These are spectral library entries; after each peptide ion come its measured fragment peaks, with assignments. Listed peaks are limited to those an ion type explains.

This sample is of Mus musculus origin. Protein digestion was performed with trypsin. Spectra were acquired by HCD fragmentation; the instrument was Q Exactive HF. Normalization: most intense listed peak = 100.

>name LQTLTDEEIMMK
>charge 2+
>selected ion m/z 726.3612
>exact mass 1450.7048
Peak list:
129.1025;70 = y1-H2O
130.0862;22 = y1-NH3
147.1129;31 = y1
225.1233;53 = b2-NH3
242.1498;100 = b2
278.1532;33 = y2
325.1862;34 = b3-H2O
326.1699;24 = b3-NH3
343.1946;27 = b3
409.1934;42 = y3
522.2773;22 = y4
996.4379;33 = y8
1210.5690;38 = y10
$$$$
Est. probability: 99%

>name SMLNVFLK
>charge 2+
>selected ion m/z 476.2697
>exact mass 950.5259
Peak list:
120.0811;100 = imm. F
129.1025;27 = y1-H2O
130.0865;11 = y1-NH3
147.1129;21 = y1
191.0850;63 = a2
219.0798;19 = b2
260.1969;17 = y2
327.2028;24 = internal-LNV
361.1847;11 = internal-NVF
407.2653;21 = y3
474.2715;9 = internal-LNVF
506.3360;8 = y4
620.3773;16 = y5
733.4609;33 = y6
$$$$
Est. probability: 99%

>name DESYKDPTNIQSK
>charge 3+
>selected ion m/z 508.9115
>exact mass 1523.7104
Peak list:
129.1025;100 = y1-H2O
130.0865;16 = y1-NH3
136.0759;31 = imm. Y
147.1128;22 = y1
217.0822;67 = a2
234.1452;13 = y2
245.0768;27 = b2
344.1950;8 = y3-H2O
345.1758;12 = y3-NH3
362.2045;10 = y3
475.2889;11 = y4
494.2229;13 = internal-SYKD
589.3314;22 = y5
787.4332;28 = y7
902.4650;10 = y8
$$$$
Est. probability: 99%